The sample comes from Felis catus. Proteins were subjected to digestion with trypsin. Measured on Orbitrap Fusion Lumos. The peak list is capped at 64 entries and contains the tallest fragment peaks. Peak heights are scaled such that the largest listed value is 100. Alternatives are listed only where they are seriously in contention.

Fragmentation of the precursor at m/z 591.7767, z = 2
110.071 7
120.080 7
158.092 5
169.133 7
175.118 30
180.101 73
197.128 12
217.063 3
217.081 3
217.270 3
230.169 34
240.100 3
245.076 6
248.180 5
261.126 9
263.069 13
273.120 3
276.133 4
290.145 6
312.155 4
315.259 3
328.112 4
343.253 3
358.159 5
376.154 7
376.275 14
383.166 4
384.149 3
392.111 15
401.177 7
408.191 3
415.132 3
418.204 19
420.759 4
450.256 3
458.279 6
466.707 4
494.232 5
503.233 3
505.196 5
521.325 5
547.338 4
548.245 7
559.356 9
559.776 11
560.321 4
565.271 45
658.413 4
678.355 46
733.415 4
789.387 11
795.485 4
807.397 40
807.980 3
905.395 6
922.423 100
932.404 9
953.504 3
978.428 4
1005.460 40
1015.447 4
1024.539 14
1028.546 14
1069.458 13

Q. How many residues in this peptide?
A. A total of 9 residues.

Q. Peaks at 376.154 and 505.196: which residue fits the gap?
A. The match is glutamate (E): gap 129.042, residue mass 129.043.

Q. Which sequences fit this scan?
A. IM[+15.9949]DELFQDR
Confidence: 0.99

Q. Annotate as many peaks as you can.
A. 922.42 y7, 678.36 y5, 565.27 y4, 1005.46 y8-CH4SO, 807.40 y6, 175.12 y1, 418.20 y3, 392.11 internal-M[+15.9949]DE, 263.07 internal-M[+15.9949]D, 1069.46 y8, 197.13 b2-CH4SO, 789.39 y6-H2O, 559.78 prec-CH4SO 2+, 261.13 b2, 120.08 Imm-F, 401.18 y3-NH3, 376.15 b3, 548.25 y4-NH3, 245.08 internal-DE, 290.15 y2, 905.40 y7-NH3, 358.16 internal-DEL, 505.20 b4, 158.09 y1-NH3, 312.16 b3-CH4SO, 276.13 internal-FQ, 217.08 internal-DE-CO, 273.12 y2-NH3

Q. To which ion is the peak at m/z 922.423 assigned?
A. mz=922.423; ion=y7; description=the last 7 residues (DELFQDR), charge 1+

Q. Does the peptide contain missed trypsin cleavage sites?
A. No.